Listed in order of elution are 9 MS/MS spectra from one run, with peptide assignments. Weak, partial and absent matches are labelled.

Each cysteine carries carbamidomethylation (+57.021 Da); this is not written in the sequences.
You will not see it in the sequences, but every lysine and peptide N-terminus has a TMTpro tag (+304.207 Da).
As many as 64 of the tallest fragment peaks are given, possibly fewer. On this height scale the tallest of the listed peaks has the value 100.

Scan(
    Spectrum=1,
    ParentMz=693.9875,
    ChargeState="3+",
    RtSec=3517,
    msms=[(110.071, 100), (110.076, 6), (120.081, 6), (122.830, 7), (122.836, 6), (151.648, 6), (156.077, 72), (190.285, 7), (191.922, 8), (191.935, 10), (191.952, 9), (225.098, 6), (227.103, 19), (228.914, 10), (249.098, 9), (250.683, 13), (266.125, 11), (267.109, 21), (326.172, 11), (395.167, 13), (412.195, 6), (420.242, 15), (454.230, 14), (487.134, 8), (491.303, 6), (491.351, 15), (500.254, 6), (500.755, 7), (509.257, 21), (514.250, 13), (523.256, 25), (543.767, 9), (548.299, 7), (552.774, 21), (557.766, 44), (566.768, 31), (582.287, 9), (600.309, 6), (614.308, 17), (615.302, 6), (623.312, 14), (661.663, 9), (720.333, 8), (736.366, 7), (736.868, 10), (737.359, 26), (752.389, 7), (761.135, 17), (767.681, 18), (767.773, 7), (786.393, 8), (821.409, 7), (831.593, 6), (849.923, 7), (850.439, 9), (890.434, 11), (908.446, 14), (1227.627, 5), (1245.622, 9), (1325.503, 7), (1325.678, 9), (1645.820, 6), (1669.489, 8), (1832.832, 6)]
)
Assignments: 156.08 is y1; 412.20 is y3; 737.36 is y6; 850.44 is y7; 420.24 is b1; 548.30 is b2; 752.39 is b4; 266.13 is y2-H2O; 267.11 is y2-NH3; 395.17 is y3-NH3; 720.33 is y6-NH3; 821.41 is b5-H3PO4; 908.45 is b6-H3PO4; 523.26 is b7-H3PO4++; 566.77 is b8-H3PO4++; 1245.62 is b9-H3PO4; 623.31 is b9-H3PO4++; 736.37 is b11-H3PO4++; 849.92 is b13-H3PO4++; 225.10 is internal SH; 227.10 is internal PE; 326.17 is internal PEV; 454.23 is internal PEVQ; 582.29 is internal PEVQQ; 110.07 is Imm-H; 120.08 is Imm-F; 736.87 is b11-H3PO4++ M+1
Rank 1: DQFGS[Phospho]SHSLPEVQQH
Probability correct: 0.50
Close rivals: DQFGSS[Phospho]HSLPEVQQH, probability 0.45

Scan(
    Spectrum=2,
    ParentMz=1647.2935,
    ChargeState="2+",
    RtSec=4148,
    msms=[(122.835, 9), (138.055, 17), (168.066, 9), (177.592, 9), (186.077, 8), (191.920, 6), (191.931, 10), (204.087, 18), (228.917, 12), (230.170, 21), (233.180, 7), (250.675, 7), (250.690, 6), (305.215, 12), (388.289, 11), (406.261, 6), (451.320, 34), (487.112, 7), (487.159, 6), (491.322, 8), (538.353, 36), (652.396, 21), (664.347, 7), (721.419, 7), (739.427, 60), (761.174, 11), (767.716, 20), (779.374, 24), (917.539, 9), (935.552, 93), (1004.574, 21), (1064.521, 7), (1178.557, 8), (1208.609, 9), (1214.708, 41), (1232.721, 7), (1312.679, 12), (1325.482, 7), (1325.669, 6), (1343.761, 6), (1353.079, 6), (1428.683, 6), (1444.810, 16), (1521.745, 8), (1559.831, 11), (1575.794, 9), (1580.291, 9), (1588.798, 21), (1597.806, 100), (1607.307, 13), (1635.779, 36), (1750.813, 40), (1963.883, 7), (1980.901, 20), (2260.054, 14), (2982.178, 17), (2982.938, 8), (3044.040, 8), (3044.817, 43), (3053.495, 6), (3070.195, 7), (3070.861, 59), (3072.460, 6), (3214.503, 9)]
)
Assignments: 451.32 is y1; 538.35 is y2; 652.40 is y3; 739.43 is y4; 935.55 is y6; 1312.68 is y9; 406.26 is b1; 664.35 is b3; 779.37 is b4; 1064.52 is b6; 1178.56 is b7; 1635.78 is b11; 1750.81 is b12; 1980.90 is b14; 721.42 is y4-H2O; 917.54 is y6-H2O; 1004.57 is y7-H3PO4; 1214.71 is y9-H3PO4; 1343.76 is y10-H3PO4; 1444.81 is y11-H3PO4; 1559.83 is y12-H3PO4; 1208.61 is y19-H3PO4++; 1963.88 is b14-NH3; 2260.05 is b17-H3PO4; 1597.81 is prec-H3PO4++; 305.22 is whole tag
Rank 1: TEEDRENTQIDDTEPLS[Phospho]PVSNSK via the M+1 peak
Probability correct: 0.99
Calculated mass: 3291.5641 Da

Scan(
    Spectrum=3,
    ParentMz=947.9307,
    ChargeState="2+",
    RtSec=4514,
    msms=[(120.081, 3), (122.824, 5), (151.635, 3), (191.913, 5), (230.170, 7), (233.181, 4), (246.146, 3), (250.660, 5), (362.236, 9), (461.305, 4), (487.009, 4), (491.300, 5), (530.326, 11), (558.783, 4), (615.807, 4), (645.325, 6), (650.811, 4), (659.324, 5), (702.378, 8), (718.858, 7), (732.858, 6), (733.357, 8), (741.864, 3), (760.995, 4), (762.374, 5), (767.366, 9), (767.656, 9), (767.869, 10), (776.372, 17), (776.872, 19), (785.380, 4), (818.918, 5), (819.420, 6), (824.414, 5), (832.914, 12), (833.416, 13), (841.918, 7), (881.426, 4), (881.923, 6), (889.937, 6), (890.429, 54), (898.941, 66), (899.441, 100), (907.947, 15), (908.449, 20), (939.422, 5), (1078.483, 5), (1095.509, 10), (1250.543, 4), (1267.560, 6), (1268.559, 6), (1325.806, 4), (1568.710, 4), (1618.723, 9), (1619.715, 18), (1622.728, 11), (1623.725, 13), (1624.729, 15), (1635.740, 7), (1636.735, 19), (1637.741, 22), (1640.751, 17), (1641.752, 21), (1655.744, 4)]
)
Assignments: 246.15 is y2; 1095.51 is y9; 1267.56 is y11; 362.24 is b1; 461.31 is b2; 1078.48 is y9-NH3; 1250.54 is y11-NH3; 530.33 is b3-H3PO4; 702.38 is b5-H3PO4; 558.78 is b8-H3PO4++; 615.81 is b9-H3PO4++; 659.32 is b10-H3PO4++; 732.86 is b11-H3PO4++; 776.37 is b12-H3PO4++; 832.91 is b13-H3PO4++; 898.94 is prec-H3PO4++; 120.08 is Imm-F; 733.36 is b11-H3PO4++ M+1; 776.87 is b12-H3PO4++ M+1; 833.42 is b13-H3PO4++ M+1; 899.44 is prec-H3PO4++ M+1; 1268.56 is y11 M+1
Rank 1: GVS[Phospho]GDREENSFSLN
Probability correct: 0.99
Calculated mass: 1893.8430 Da
Termini: one end was not made by the enzyme

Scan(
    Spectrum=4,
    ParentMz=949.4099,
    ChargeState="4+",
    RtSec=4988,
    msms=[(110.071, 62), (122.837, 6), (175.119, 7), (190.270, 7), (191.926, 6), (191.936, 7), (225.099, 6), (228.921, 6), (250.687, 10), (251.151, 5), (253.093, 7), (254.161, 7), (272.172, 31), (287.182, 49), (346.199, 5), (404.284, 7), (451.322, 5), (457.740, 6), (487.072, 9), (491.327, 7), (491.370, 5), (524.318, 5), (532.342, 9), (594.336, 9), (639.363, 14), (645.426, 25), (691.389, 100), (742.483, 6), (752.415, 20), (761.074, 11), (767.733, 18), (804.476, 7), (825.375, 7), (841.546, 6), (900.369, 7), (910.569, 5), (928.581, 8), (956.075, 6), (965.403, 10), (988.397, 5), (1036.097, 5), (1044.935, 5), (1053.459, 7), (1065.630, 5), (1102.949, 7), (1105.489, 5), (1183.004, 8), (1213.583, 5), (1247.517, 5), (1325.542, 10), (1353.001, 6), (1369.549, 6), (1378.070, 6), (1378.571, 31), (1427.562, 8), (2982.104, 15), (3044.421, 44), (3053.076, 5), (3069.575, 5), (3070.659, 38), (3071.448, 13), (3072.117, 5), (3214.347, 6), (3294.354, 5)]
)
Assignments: 175.12 is y1; 272.17 is y2; 594.34 is y5; 691.39 is y6; 346.20 is y6++; 804.48 is y7; 825.38 is b5; 1044.94 is b14++; 1369.55 is b19++; 254.16 is y2-H2O; 1053.46 is b15-H3PO4++; 1378.07 is b20-H3PO4++; 110.07 is Imm-H; 1378.57 is b20-H3PO4++ M+1
Rank 1: GTCSDQEYDRYS[Phospho]LEDEEEFDHLPPPQPR via the M+1 peak
Probability correct: 0.30
Close rivals: GTCS[Phospho]DQEYDRYSLEDEEEFDHLPPPQPR via the M+1 peak, probability 0.20; GTCSDQEYDRY[Phospho]SLEDEEEFDHLPPPQPR via the M+1 peak, probability 0.15; GTCSDQEY[Phospho]DRYSLEDEEEFDHLPPPQPR via the M+1 peak, probability 0.10

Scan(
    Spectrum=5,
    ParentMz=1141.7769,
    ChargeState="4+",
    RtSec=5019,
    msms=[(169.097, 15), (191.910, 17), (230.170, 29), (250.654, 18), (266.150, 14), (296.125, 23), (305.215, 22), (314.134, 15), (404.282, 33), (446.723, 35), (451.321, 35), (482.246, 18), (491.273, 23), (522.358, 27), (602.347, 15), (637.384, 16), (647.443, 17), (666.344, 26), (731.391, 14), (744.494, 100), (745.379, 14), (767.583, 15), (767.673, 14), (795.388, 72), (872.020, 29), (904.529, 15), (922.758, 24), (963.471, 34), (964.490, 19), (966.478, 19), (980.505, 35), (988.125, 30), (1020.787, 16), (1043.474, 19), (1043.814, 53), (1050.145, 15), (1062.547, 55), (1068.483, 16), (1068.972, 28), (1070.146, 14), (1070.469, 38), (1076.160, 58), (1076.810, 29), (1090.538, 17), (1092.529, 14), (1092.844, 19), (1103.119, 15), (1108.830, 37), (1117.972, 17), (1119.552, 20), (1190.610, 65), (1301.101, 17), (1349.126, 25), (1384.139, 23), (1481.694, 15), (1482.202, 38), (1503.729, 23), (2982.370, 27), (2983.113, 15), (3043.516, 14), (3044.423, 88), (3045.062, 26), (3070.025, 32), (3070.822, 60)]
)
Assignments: 451.32 is y1; 522.36 is y2; 637.38 is y3; 980.51 is y12++; 1119.55 is y14++; 1349.13 is y18++; 1020.79 is y21+++; 404.28 is b1; 666.34 is b3; 795.39 is b4; 963.47 is b6; 1062.55 is b7; 1190.61 is b8; 1503.73 is b11; 1481.69 is y21-H3PO4++; 602.35 is b3-CH4SO; 731.39 is b4-CH4SO; 296.13 is internal PSE-H2O; 314.13 is internal PSE; 305.22 is whole tag; 1482.20 is y21-H3PO4++ M+1
Rank 1: VM[Oxidation]DEPAVQPSEPVS[Phospho]PSCDYDTETDEAKEDDAK via the M+1 peak
Probability correct: 0.85
Calculated mass: 4562.0699 Da

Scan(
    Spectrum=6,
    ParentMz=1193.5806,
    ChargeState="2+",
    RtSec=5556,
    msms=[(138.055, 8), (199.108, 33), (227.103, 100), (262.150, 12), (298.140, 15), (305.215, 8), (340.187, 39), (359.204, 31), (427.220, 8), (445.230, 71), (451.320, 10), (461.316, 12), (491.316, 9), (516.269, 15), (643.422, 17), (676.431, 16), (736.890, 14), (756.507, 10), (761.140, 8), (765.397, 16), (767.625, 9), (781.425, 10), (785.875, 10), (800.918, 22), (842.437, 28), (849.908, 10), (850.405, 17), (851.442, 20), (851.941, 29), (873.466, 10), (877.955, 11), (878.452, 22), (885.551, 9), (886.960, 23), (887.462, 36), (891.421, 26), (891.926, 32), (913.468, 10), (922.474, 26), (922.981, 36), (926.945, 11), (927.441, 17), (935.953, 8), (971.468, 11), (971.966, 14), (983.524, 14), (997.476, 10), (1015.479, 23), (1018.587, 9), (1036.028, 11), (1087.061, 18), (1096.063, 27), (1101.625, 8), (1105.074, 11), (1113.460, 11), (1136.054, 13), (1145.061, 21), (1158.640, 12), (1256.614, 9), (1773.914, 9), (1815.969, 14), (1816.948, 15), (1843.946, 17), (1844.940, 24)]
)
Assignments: 445.23 is y4; 516.27 is y5; 461.32 is b1; 983.52 is b5; 1256.61 is b8; 785.88 is b11++; 849.91 is b13++; 935.95 is b15++; 971.47 is b16++; 427.22 is y4-H2O; 927.44 is y10-H2O; 643.42 is b3-H3PO4; 756.51 is b4-H3PO4; 885.55 is b5-H3PO4; 1101.63 is b7-H3PO4; 1158.64 is b8-H3PO4; 736.89 is b11-H3PO4++; 765.40 is b12-H3PO4++; 800.92 is b13-H3PO4++; 851.44 is b14-H3PO4++; 891.42 is b14-H2O++; 886.96 is b15-H3PO4++; 926.95 is b15-H2O++; 1843.95 is b16-H3PO4; 922.47 is b16-H3PO4++; 298.14 is internal APE; 340.19 is internal PEL; 305.22 is whole tag; 850.41 is b13++ M+1; 851.94 is b14-H3PO4++ M+1; 887.46 is b15-H3PO4++ M+1; 891.93 is b14-H2O++ M+1; 922.98 is b16-H3PO4++ M+1; 971.97 is b16++ M+1; 1844.94 is b16-H3PO4 M+1
Rank 1: RLS[Phospho]LESEGANEGATAAPELS
Probability correct: 0.98
Calculated mass: 2385.1386 Da
Termini: one end was not made by the enzyme

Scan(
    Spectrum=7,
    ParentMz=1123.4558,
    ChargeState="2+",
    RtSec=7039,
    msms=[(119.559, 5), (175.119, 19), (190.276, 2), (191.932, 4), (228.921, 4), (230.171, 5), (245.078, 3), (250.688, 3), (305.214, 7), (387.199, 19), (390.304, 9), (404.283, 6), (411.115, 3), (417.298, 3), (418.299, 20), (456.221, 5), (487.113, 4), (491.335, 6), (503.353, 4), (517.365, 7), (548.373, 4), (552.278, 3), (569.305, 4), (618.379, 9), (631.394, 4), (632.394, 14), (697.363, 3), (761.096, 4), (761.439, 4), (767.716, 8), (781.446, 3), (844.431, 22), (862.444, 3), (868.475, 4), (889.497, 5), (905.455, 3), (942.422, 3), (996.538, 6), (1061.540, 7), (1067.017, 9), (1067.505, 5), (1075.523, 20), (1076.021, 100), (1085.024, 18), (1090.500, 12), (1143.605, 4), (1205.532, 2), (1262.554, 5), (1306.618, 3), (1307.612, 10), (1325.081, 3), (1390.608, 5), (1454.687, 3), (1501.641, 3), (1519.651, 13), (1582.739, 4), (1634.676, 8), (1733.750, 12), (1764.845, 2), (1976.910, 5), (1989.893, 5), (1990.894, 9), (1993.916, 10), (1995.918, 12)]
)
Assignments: 404.28 is b1; 503.35 is b2; 618.38 is b3; 781.45 is b4; 868.48 is b5; 996.54 is b6; 1143.61 is b7; 245.08 is y2-H2O; 305.21 is whole tag
Rank 1: VVDYSQFQES[Phospho]DDADED
Probability correct: 0.85
Calculated mass: 2244.8908 Da
Termini: one end was not made by the enzyme

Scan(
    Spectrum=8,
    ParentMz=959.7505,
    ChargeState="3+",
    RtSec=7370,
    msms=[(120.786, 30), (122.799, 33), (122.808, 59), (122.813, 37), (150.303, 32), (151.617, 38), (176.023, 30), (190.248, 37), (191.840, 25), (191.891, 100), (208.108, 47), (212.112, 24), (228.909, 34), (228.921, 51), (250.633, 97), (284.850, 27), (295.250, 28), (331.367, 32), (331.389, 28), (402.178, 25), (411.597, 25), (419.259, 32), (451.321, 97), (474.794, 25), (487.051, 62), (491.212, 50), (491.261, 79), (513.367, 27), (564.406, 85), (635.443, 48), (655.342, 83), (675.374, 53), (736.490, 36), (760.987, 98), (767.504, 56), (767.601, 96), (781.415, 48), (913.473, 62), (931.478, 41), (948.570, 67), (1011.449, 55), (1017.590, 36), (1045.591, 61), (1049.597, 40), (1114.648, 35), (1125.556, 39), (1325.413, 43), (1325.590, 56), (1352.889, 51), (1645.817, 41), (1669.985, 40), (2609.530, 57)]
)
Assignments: 451.32 is y1; 564.41 is y2; 635.44 is y3; 736.49 is y4; 948.57 is y6; 474.79 is y6++; 655.34 is y9++; 419.26 is b1; 1017.59 is y7-H3PO4; 1114.65 is y8-H3PO4; 931.48 is b7-H3PO4; 1011.45 is b7-H2O
Rank 1: NSST[Phospho]GPTPDCS[Phospho]PPS[Phospho]PDTALK
Probability correct: 0.30
Close rivals: NSS[Phospho]TGPTPDCS[Phospho]PPS[Phospho]PDTALK, probability 0.25; NS[Phospho]STGPTPDCS[Phospho]PPS[Phospho]PDTALK, probability 0.10; NSST[Phospho]GPT[Phospho]PDCSPPS[Phospho]PDTALK, probability 0.05

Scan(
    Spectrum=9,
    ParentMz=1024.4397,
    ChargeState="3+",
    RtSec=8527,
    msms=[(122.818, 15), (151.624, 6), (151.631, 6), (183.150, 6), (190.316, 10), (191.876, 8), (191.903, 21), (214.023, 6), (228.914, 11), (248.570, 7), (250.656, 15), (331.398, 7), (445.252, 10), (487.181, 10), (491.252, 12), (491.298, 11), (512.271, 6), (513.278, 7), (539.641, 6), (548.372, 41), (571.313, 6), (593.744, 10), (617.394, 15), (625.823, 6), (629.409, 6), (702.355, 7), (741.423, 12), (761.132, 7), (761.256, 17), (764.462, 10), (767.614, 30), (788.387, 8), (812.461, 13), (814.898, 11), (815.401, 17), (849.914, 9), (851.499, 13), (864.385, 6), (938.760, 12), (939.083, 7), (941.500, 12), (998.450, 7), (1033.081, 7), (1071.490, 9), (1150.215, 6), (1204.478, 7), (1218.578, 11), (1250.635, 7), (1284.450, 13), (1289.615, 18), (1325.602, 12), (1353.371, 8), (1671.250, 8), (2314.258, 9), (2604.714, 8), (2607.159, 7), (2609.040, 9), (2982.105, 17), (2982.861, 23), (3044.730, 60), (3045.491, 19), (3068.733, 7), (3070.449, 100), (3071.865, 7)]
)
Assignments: 548.37 is y2; 571.31 is b2; 741.42 is b4; 812.46 is b5; 941.50 is b6; 617.39 is y3-H3PO4; 764.46 is y4-H3PO4; 851.50 is y5-H3PO4; 1250.64 is b9-H3PO4; 625.82 is b9-H3PO4++
Rank 1: HEGLAET[Phospho]PETS[Phospho]PES[Phospho]LSFS[Phospho]PK
Probability correct: 0.55
Close rivals: HEGLAET[Phospho]PET[Phospho]S[Phospho]PESLSFS[Phospho]PK, probability 0.25; HEGLAET[Phospho]PET[Phospho]SPES[Phospho]LSFS[Phospho]PK, probability 0.10

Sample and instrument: Sample: Mus musculus. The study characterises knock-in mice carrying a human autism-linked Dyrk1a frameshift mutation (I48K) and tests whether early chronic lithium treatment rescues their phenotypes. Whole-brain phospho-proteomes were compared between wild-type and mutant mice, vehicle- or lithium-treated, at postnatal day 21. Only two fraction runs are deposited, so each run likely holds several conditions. Whole brains snap-frozen, trypsin-digested, fractionated by solid-phase extraction; phosphopeptides enriched by site-specific antibody immunoaffinity (protein A beads); LC-MS/MS on Orbitrap Fusion. Proteins were proteolysed with trypsin. For these measurements the instrument was Orbitrap Fusion and fragmentation was done by HCD.